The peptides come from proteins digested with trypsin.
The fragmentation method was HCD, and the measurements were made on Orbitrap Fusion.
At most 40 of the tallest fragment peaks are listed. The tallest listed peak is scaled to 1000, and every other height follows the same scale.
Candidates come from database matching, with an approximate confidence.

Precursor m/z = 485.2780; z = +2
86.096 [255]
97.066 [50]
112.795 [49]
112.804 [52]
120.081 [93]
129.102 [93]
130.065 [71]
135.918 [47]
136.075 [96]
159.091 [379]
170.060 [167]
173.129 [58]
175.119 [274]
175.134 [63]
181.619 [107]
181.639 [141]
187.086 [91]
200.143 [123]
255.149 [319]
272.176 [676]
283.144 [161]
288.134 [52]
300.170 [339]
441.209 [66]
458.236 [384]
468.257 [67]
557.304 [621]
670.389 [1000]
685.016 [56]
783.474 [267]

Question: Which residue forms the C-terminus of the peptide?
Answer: Arginine, i.e. R.

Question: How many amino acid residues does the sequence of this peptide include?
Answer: The peptide is 8 residues long.

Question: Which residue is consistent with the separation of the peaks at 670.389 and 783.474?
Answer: A residue mass of 113.084, that of leucine or isoleucine (L/I), matches the observed gap of 113.085.

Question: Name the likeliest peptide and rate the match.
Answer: WLIVGPER
How sure: 99%

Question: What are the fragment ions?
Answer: {"imm. L/I": 86.096, "imm. W": 159.091, "y1": 175.119, "a2": 272.176, "b2": 300.170, "y4-NH3": 441.209, "y4": 458.236, "y5": 557.304, "y6": 670.389, "y7": 783.474}

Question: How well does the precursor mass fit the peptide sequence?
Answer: m/z calculated: 485.2795. Resulting error: -3.0 ppm.

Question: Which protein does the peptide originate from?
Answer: Lysine-specific demethylase JMJ21 (JMJ21, Q9M9E8), residues 249 to 256 (not unique: other genes encoding it, 1).

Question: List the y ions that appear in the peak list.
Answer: y1, y4, y5, y6 and y7.